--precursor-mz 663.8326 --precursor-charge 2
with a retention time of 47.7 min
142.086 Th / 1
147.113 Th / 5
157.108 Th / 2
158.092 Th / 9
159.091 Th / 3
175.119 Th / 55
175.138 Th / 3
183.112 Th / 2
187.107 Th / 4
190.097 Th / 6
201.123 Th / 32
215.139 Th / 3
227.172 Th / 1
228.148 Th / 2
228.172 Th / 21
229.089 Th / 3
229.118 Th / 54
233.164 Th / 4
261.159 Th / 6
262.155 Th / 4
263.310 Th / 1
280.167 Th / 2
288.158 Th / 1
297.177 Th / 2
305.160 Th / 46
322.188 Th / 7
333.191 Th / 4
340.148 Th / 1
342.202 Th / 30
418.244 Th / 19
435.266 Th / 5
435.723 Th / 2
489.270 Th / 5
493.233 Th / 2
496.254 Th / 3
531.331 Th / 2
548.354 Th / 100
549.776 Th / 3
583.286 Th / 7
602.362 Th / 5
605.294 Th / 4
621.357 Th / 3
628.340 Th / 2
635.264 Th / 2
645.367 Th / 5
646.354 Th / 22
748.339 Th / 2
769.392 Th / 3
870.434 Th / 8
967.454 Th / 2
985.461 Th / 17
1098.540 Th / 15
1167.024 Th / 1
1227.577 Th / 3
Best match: VEIDTK(+58.01)SYWK
Certainty: long shot, 35%
Close rivals: VELDTK(+58.01)SYWK (long shot, 35%)
Precursor neutral mass: 1325.651 Da
Marked peaks (best match):
142.086 Th / 1 (?)
147.113 Th / 5 (y1+)
157.108 Th / 2 (?)
158.092 Th / 9 (?)
159.091 Th / 3 (immonium W)
175.119 Th / 55 (?)
175.138 Th / 3 (?)
183.112 Th / 2 (?)
187.107 Th / 4 (?)
190.097 Th / 6 (?)
201.123 Th / 32 (a2+)
215.139 Th / 3 (?)
227.172 Th / 1 (?)
228.148 Th / 2 (?)
228.172 Th / 21 (?)
229.089 Th / 3 (?)
229.118 Th / 54 (b2+)
233.164 Th / 4 (?)
261.159 Th / 6 (?)
262.155 Th / 4 (?)
263.310 Th / 1 (?)
280.167 Th / 2 (?)
288.158 Th / 1 (?)
297.177 Th / 2 (?)
305.160 Th / 46 (?)
322.188 Th / 7 (?)
333.191 Th / 4 (y2+)
340.148 Th / 1 (?)
342.202 Th / 30 (b3+)
418.244 Th / 19 (?)
435.266 Th / 5 (?)
435.723 Th / 2 (y6++)
489.270 Th / 5 (?)
493.233 Th / 2 (y7++)
496.254 Th / 3 (y3+)
531.331 Th / 2 (?)
548.354 Th / 100 (?)
549.776 Th / 3 (y8++)
583.286 Th / 7 (y4+)
602.362 Th / 5 (?)
605.294 Th / 4 (y9-H2O++)
621.357 Th / 3 (?)
628.340 Th / 2 (?)
635.264 Th / 2 (?)
645.367 Th / 5 (?)
646.354 Th / 22 (?)
748.339 Th / 2 (?)
769.392 Th / 3 (y5+)
870.434 Th / 8 (y6+)
967.454 Th / 2 (y7-H2O+)
985.461 Th / 17 (y7+)
1098.540 Th / 15 (y8+)
1167.024 Th / 1 (?)
1227.577 Th / 3 (y9+)

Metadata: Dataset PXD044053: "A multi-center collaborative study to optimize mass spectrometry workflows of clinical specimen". The sample under study is from Homo sapiens. Round-robin benchmarking of clinical proteomics workflows: six laboratories analysed the same pooled human plasma and cerebrospinal fluid samples with their own best-practice sample preparation and LC-MS setups, in two rounds before and after sharing protocols. Workflows were compared for identifications, data completeness, retention time and quantitative precision, and inter-laboratory reproducibility. Protein digestion was performed with trypsin. The fragmentation method was HCD.